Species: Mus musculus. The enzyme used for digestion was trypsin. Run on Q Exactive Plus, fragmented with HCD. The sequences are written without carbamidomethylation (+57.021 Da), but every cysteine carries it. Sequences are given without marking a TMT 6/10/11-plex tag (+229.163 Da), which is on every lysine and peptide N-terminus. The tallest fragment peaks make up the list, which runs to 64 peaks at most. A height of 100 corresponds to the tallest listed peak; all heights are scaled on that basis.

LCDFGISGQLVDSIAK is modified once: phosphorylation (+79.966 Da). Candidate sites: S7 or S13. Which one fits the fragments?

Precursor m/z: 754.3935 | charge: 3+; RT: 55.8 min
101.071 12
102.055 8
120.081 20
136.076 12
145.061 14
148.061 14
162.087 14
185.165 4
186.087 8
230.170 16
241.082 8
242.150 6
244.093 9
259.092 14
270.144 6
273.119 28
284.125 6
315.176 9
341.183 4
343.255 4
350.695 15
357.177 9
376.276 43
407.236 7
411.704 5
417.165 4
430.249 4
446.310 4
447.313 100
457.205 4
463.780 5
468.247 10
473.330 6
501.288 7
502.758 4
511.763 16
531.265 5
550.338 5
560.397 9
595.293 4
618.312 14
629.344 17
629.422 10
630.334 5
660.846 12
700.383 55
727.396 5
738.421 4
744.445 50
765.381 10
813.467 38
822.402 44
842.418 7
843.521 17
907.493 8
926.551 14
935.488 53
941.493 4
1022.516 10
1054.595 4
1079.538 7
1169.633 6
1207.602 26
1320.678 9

Fits S13, not S7: b7 at 1022.516, b9 at 1207.602 and b10 at 1320.678. site: S13 | peptide: LCDFGISGQLVDS(ph)IAK.

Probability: 99%
Fragment matches:
Q immonium	101.071
F immonium	120.081
int. SG	145.061
int. GQ	186.087
cleaved tag	230.170
int. QL	242.150
int. SGQ	273.119
b1	343.255
y1	376.276
y2	447.313
y3	560.397
b3	618.312
y4-98	629.422
y4	727.396
y5-98	744.445
b4	765.381
b5	822.402
y5	842.418
y6-98	843.521
a6	907.493
b6	935.488
y6	941.493
b7	1022.516
b8	1079.538
b9	1207.602
b10	1320.678